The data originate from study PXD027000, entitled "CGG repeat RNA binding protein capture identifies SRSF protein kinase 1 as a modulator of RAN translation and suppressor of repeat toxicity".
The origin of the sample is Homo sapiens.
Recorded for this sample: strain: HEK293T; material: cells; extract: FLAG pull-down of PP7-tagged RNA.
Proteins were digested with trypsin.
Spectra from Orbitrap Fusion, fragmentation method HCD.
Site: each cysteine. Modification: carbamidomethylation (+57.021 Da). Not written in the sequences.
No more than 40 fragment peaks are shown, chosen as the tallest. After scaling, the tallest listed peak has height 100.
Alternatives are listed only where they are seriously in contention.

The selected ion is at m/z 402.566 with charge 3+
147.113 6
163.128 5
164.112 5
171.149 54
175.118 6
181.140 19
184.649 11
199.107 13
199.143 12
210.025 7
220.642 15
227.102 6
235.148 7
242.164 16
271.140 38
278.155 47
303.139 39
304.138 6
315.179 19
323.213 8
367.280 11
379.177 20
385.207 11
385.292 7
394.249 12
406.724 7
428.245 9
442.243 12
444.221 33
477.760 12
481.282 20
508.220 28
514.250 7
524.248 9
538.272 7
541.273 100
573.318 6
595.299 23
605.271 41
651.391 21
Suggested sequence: R(+6)R(+6)DDGLSAAAR(+6)
Conf.: firm
Competing matches: n/a
Modified residues: a heavy SILAC label on R1, a heavy SILAC label on R2 and a heavy SILAC label on R11 | Formula: C28[13C]18H82N20O17 | Matched intensity: 30% | Neutral mass: 1204.676 Da
Peak assignments: b2++ (163.128); y1-NH3 (164.112); y1 (181.140); b3++ (220.642); y2-NH3 (235.148); b4++ (278.155); y3 (323.213); y4 (394.249); b7++ (406.724); b8++ (442.243); b9++ (477.760); y5 (481.282); b4-NH3 (538.272); b5-NH3 (595.299); y7 (651.391)